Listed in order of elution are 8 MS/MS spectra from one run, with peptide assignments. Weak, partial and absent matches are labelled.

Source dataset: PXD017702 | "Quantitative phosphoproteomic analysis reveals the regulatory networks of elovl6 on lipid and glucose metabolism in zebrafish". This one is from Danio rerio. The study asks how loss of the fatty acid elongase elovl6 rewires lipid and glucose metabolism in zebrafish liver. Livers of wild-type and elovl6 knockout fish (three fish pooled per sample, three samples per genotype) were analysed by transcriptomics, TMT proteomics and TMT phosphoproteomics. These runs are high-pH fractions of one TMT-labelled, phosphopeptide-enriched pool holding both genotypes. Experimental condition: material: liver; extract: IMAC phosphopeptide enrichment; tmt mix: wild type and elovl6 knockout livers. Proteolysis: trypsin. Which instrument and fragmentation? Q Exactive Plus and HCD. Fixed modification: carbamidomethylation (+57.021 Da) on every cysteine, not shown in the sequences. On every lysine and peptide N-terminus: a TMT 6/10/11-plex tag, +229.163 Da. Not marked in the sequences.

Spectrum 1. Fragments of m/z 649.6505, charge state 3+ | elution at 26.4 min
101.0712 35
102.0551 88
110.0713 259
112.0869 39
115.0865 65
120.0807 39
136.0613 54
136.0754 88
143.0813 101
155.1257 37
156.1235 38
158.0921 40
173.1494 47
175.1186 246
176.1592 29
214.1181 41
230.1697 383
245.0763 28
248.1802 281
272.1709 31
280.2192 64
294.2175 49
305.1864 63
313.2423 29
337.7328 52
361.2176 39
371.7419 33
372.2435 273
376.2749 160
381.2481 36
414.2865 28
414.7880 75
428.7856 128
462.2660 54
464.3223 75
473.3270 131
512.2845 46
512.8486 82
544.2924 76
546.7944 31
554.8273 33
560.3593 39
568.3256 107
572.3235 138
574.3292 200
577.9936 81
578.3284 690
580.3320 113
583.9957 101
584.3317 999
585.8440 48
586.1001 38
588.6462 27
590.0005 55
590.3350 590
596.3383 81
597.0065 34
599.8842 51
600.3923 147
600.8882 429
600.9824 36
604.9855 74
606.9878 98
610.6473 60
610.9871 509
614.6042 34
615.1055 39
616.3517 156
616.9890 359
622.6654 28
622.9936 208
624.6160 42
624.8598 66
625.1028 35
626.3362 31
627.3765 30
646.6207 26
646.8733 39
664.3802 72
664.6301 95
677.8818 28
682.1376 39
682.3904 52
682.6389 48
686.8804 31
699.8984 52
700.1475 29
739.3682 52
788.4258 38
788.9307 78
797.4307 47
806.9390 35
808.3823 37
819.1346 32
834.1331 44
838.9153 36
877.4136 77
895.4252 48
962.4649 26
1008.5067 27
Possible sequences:
1. KSS[+79.9663]IS[+79.9663]SNYTSVR, probability 65%
2. KSS[+79.9663]ISS[+79.9663]NYTSVR, probability 25%
3. anything else, probability 10%
The fragments leave the site open.
Fragment assignments (first sequence): 112.0869 [imm R-NH3], 136.0754 [imm Y], 158.0921 [y1-NH3], 175.1186 [y1], 230.1697 [cleaved tag], 294.2175 [b1++], 337.7328 [b2++], 361.2176 [y3], 372.2435 [b3-H3PO4++], 428.7856 [b4-H3PO4++], 462.2660 [y4], 512.2845 [b5-H3PO4++], 616.9890 [precursor-H3PO4+++], 739.3682 [y6], 895.4252 [y8-H3PO4], 1008.5067 [y9-H3PO4]

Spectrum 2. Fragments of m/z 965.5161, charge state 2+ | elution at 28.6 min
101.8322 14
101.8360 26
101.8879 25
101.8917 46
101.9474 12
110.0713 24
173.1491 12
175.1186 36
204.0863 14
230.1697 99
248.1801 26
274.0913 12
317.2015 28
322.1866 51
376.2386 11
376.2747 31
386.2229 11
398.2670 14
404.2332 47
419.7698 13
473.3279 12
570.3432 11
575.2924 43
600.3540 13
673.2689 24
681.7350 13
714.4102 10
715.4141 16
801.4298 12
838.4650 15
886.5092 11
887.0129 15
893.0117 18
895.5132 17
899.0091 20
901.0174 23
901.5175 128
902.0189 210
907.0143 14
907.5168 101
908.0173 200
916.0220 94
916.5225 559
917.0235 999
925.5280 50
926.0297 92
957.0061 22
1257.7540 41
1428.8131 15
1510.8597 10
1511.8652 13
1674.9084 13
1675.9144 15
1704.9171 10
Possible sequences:
1. SSPVSNVKPSS[+79.9663]FR, probability 70%
2. SSPVSNVKPS[+79.9663]SFR, probability 30%
The fragments leave the site open.
Fragment assignments (first sequence): 175.1186 [y1], 230.1697 [cleaved tag], 317.2015 [b1], 322.1866 [y2], 376.2386 [a2], 386.2229 [b2-H2O], 404.2332 [b2], 575.2924 [y5-H3PO4], 600.3540 [b4], 673.2689 [y5], 801.4298 [b6], 916.5225 [precursor-H3PO4++], 917.0235 [precursor-H3PO4++ isotope], 957.0061 [precursor-NH3++], 1257.7540 [b8], 1428.8131 [y11-H3PO4], 1510.8597 [b11-H3PO4], 1511.8652 [b11-H3PO4 isotope]

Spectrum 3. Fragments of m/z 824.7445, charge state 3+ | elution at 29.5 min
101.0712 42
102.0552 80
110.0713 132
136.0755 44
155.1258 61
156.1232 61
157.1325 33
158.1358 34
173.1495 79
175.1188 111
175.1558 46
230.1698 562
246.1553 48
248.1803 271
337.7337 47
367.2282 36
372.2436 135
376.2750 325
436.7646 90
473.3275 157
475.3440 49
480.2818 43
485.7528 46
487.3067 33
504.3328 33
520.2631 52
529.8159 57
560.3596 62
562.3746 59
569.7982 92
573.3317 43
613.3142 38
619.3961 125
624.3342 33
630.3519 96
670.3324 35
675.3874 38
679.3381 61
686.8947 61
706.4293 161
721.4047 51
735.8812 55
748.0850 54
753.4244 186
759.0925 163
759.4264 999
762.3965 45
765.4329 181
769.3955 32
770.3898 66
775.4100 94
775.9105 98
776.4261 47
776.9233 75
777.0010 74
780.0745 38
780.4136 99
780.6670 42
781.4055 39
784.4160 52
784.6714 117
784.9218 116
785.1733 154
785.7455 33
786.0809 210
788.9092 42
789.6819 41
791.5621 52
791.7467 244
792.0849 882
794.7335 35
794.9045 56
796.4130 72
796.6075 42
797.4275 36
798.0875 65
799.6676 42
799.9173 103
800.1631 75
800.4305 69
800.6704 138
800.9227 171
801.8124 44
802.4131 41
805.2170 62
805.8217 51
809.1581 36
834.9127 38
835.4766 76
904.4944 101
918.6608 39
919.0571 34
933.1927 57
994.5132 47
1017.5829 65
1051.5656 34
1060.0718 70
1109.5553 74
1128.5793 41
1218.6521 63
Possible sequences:
1. SKS[+79.9663]ESVSNLS[+79.9663]ESGSVK, probability 70%
2. S[+79.9663]KSESVSNLS[+79.9663]ESGSVK, probability 25%
The fragments leave the site open.
Fragment assignments (first sequence): 102.0552 [imm E], 230.1698 [cleaved tag], 337.7337 [b2++], 372.2436 [b3-H3PO4++], 376.2750 [y1], 436.7646 [b4-H3PO4++], 475.3440 [y2], 480.2818 [b5-H3PO4++], 485.7528 [b4++], 520.2631 [b5-H2O++], 529.8159 [b6-H3PO4++], 562.3746 [y3], 569.7982 [b6-H2O++], 573.3317 [b7-H3PO4++], 613.3142 [b7-H2O++], 619.3961 [y4], 630.3519 [b8-H3PO4++], 670.3324 [b8-H2O++], 679.3381 [b8++], 686.8947 [b9-H3PO4++], 706.4293 [y5], 735.8812 [b9++], 770.3898 [b10-H3PO4++], 792.0849 [precursor-H3PO4+++], 834.9127 [b11-H3PO4++], 835.4766 [y6], 904.4944 [y7-H3PO4], 1017.5829 [y8-H3PO4], 1218.6521 [y10-H3PO4]

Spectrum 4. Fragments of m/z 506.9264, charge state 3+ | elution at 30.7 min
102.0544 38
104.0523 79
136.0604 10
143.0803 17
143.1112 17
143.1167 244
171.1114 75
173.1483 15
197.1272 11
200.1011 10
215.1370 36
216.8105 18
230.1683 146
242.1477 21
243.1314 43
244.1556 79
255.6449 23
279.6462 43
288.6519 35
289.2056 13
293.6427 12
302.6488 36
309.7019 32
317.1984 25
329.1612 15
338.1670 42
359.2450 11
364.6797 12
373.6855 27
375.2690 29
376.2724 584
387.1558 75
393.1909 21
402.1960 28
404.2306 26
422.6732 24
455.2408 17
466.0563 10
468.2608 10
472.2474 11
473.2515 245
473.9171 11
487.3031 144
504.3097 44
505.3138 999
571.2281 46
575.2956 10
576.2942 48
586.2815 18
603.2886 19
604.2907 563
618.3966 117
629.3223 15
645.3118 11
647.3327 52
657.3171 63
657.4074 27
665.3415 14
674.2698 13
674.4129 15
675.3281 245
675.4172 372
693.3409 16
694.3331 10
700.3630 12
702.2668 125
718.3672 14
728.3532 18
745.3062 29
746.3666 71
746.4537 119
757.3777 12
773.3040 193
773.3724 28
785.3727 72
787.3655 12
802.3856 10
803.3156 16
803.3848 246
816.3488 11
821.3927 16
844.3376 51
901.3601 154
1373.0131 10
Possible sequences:
1. SSS[+79.9663]MAAGLEK, probability 95%
Theoretical neutral mass: 1517.7566 Da
Residues whose order the peaks leave open: none
Fragment assignments: 102.0544 [imm E], 104.0523 [imm M], 143.0803 [internal-AA], 143.1167 [internal-GL-CO], 171.1114 [internal-GL], 200.1011 [internal-AAG], 215.1370 [internal-LE-CO], 230.1683 [cleaved tag], 242.1477 [internal-AGL], 243.1314 [internal-LE], 244.1556 [y2-H2O++], 289.2056 [a1], 309.7019 [y3++], 317.1984 [b1], 359.2450 [y1-NH3], 376.2724 [y1], 404.2306 [b2], 473.2515 [b3-H3PO4], 487.3031 [y2-H2O], 505.3138 [y2], 571.2281 [b3], 604.2907 [b4-H3PO4], 618.3966 [y3], 657.4074 [y4-H2O], 674.2698 [a4], 675.3281 [b5-H3PO4], 675.4172 [y4], 702.2668 [b4], 745.3062 [a5], 746.3666 [b6-H3PO4], 746.4537 [y5], 773.3040 [b5], 803.3848 [b7-H3PO4], 816.3488 [a6], 844.3376 [b6], 901.3601 [b7]

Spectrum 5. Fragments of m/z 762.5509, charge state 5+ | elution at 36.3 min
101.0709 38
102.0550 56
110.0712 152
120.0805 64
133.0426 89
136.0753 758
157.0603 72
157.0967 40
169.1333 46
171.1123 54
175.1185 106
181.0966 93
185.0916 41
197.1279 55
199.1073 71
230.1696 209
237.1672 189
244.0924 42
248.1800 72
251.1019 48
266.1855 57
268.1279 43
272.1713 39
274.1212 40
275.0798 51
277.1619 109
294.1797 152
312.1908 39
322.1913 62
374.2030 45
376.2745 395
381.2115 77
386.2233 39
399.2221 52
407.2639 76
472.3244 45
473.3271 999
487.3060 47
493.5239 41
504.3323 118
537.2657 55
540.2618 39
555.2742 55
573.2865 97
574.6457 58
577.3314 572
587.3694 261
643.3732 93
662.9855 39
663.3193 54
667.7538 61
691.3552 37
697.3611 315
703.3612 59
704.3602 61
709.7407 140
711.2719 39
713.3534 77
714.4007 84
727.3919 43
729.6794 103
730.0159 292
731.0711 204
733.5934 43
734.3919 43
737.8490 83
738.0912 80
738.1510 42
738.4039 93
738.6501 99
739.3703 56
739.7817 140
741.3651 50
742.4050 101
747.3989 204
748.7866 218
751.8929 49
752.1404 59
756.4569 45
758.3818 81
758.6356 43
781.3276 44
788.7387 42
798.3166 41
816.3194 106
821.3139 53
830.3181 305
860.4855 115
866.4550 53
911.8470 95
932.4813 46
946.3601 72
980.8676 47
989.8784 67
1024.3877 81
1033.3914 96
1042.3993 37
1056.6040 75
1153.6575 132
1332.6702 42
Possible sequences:
1. RSSM[+15.9949]SSSCGS[+79.9663]SGYYSSSPTLSSSPPVLCNPK, probability 25%
2. RSSM[+15.9949]SSSCGSS[+79.9663]GYYSSSPTLSSSPPVLCNPK, probability 25%
3. RSSM[+15.9949]SSS[+79.9663]CGSSGYYSSSPTLSSSPPVLCNPK, probability 15%
4. RSSM[+15.9949]SS[+79.9663]SCGSSGYYSSSPTLSSSPPVLCNPK, probability 10%
5. anything else, probability 25%
The fragments leave the site open.
Fragment assignments (first sequence): 133.0426 [imm C(cam)], 136.0753 [imm Y], 157.0967 [internal-SP-CO], 169.1333 [internal-PV-CO], 171.1123 [internal-PT-CO], 181.0966 [internal-PT-H2O], 185.0916 [internal-SP], 197.1279 [internal-PV], 199.1073 [internal-PT], 230.1696 [cleaved tag], 237.1672 [y2++], 251.1019 [internal-YS], 274.1212 [internal-LC], 275.0798 [internal-CN], 294.1797 [internal-PPV], 312.1908 [internal-PTL], 374.2030 [y4++], 376.2745 [y1], 381.2115 [internal-SPPV], 399.2221 [internal-SPTL], 407.2639 [internal-PPVL], 473.3271 [y2], 573.2865 [internal-PTLSSS], 577.3314 [y8++], 587.3694 [y3], 643.3732 [b4-CH4SO], 667.7538 [b10-H2O++], 711.2719 [b11-H2O++], 739.7817 [b12-H2O++], 747.3989 [y4], 748.7866 [b12++], 781.3276 [b13-H3PO4++], 821.3139 [b13-H2O++], 830.3181 [b13++], 860.4855 [y5], 911.8470 [b14++], 946.3601 [b15-H2O++], 989.8784 [b16-H2O++], 1033.3914 [b17-H2O++], 1042.3993 [b17++], 1056.6040 [y7], 1153.6575 [y8]

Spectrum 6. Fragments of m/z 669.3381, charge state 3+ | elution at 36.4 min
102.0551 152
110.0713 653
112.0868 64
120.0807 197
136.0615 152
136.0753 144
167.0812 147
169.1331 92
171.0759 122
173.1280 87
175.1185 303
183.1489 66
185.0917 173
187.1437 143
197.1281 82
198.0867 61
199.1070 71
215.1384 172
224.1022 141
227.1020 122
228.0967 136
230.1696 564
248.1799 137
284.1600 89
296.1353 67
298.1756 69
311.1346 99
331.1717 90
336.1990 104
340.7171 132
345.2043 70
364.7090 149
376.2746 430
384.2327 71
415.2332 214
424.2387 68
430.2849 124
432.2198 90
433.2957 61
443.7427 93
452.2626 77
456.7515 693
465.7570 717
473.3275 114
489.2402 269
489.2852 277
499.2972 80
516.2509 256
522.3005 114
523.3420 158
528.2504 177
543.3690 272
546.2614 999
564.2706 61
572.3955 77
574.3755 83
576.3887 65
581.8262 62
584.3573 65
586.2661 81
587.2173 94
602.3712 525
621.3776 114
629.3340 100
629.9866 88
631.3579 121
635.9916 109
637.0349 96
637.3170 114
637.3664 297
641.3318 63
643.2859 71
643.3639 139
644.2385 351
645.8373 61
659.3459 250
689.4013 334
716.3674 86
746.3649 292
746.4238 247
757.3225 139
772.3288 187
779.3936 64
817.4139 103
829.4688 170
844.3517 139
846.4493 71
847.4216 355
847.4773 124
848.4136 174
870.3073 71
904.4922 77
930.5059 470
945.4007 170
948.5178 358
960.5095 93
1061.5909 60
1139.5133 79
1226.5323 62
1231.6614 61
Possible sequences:
1. ASTISGTTLTSLGGTSS[+79.9663]R, probability 65%
2. ASTISGTTLTSLGGTS[+79.9663]SR, probability 30%
The fragments leave the site open.
Fragment assignments (first sequence): 112.0868 [imm R-NH3], 175.1185 [y1], 230.1696 [cleaved tag], 331.1717 [y3-H3PO4], 432.2198 [y4-H3PO4], 489.2402 [y5-H3PO4], 489.2852 [b3], 546.2614 [y6-H3PO4], 574.3755 [a4], 584.3573 [b4-H2O], 587.2173 [y5], 602.3712 [b4], 644.2385 [y6], 659.3459 [y7-H3PO4], 689.4013 [b5], 746.4238 [b6], 757.3225 [y7], 844.3517 [y8], 847.4216 [y9-H3PO4], 847.4773 [b7], 930.5059 [b8-H2O], 945.4007 [y9], 948.5178 [b8], 960.5095 [y10-H3PO4], 1231.6614 [b11-H2O]

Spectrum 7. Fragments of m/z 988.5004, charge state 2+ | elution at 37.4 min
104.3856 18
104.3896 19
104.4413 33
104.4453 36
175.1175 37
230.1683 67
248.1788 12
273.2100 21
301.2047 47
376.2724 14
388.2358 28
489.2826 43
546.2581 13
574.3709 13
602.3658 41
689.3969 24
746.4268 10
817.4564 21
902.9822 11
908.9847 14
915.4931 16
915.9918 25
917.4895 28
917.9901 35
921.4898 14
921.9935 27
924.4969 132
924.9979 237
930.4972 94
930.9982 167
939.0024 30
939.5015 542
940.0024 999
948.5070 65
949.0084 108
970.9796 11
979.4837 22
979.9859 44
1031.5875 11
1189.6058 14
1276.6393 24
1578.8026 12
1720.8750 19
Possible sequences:
1. ASTISGATLTSLGGTS[+79.9663]SR, probability 35%
2. ASTISGATLTSLGGTSS[+79.9663]R, probability 30%
3. ASTISGATLTSLGGT[+79.9663]SSR, probability 15%
4. ASTISGATLTS[+79.9663]LGGTSSR, probability 10%
The fragments leave the site open.
Fragment assignments (first sequence): 175.1175 [y1], 230.1683 [cleaved tag], 273.2100 [a1], 301.2047 [b1], 388.2358 [b2], 489.2826 [b3], 546.2581 [y6-H3PO4], 574.3709 [a4], 602.3658 [b4], 689.3969 [b5], 817.4564 [b7], 939.5015 [precursor-H3PO4++], 940.0024 [precursor-H3PO4++ isotope], 979.4837 [precursor-H2O++], 979.9859 [precursor-NH3++], 1031.5875 [b9], 1189.6058 [y13-H3PO4], 1276.6393 [y14-H3PO4]

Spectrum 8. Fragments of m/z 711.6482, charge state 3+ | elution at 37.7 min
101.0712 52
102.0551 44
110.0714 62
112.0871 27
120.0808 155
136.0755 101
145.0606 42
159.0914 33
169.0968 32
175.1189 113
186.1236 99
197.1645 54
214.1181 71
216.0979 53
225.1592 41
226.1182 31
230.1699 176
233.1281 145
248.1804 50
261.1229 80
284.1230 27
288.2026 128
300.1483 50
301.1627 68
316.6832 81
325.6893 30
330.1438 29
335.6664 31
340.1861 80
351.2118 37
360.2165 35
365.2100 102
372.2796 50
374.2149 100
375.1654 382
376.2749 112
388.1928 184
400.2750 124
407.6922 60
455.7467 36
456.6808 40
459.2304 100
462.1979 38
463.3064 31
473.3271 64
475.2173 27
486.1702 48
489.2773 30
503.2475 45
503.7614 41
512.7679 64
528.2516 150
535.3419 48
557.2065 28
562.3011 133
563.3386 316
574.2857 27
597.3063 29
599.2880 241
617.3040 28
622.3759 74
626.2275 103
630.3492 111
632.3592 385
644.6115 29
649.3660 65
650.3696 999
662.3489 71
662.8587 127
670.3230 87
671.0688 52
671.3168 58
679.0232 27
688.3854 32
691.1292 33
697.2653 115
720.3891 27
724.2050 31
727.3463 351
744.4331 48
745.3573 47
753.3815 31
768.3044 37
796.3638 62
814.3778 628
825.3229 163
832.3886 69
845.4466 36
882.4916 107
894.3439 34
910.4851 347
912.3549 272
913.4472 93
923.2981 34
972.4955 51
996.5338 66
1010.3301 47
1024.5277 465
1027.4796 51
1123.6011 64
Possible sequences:
1. GLYSPYNVSGAAS[+79.9663]ASGS[+79.9663]R, probability 90%
2. GLYSPYNVSGAAS[+79.9663]AS[+79.9663]GSR, probability 10%
The fragments leave the site open.
Theoretical neutral mass: 2131.9180 Da
Residues whose order the peaks leave open: G1-L2, P5-Y6, G10-A12, S15-S17
Fragment assignments (first sequence): 112.0871 [imm R-NH3], 136.0755 [imm Y], 145.0606 [internal-SG], 175.1189 [y1], 186.1236 [internal-NV-CO], 214.1181 [internal-NV], 216.0979 [internal-SGA], 230.1699 [cleaved tag], 233.1281 [internal-PY-CO], 261.1229 [internal-PY], 301.1627 [y3-H3PO4], 372.2796 [a2], 375.1654 [internal-PYN], 388.1928 [y4-H3PO4], 400.2750 [b2], 456.6808 [y10-H3PO4++], 459.2304 [y5-H3PO4], 462.1979 [internal-SPYN], 486.1702 [y4], 535.3419 [a3], 557.2065 [y5], 563.3386 [b3], 622.3759 [a4], 626.2275 [y6-H3PO4], 632.3592 [b4-H2O], 650.3696 [b4], 697.2653 [y7-H3PO4], 724.2050 [y6], 768.3044 [y8-H3PO4], 825.3229 [y9-H3PO4], 882.4916 [a6], 910.4851 [b6], 912.3549 [y10-H3PO4], 923.2981 [y9], 996.5338 [a7], 1010.3301 [y10], 1024.5277 [b7], 1123.6011 [b8]